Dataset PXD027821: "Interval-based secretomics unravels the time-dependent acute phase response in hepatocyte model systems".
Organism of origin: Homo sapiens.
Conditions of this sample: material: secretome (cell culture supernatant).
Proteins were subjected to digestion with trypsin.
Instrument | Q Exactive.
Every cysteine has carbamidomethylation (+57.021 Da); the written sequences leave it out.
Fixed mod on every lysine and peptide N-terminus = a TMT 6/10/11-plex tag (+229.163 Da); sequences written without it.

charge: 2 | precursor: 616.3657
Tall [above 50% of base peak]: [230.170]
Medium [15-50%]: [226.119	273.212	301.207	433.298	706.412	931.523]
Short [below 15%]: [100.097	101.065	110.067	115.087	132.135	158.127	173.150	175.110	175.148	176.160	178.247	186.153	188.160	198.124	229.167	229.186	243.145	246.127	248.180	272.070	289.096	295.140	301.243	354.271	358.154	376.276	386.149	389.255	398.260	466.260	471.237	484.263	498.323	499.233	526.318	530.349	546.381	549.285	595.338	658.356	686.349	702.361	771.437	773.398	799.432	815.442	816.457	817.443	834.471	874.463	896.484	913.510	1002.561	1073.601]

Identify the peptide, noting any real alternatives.
1. APQCLGK 99%

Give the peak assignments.
376.276	y(1)
433.298	y(2)
546.381	y(3)
706.412	y(4)
834.471	y(5)
931.523	y(6)
301.207	b(1)
398.260	b(2)
526.318	b(3)
686.349	b(4)
799.432	b(5)
817.443	y(5)-NH3
273.212	a(1)
498.323	a(3)
658.356	a(4)
771.437	a(5)
198.124	internal-PQ-CO
226.119	internal-PQ
289.096	internal-QC
386.149	internal-PQC
499.233	internal-PQCL
230.170	cleaved tag

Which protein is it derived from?
Heterogeneous nuclear ribonucleoprotein U (HNRNPU, Q00839), residues 559 to 565.

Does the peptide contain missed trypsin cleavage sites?
There are none.

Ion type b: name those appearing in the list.
b1, b2, b3, b4 and b5.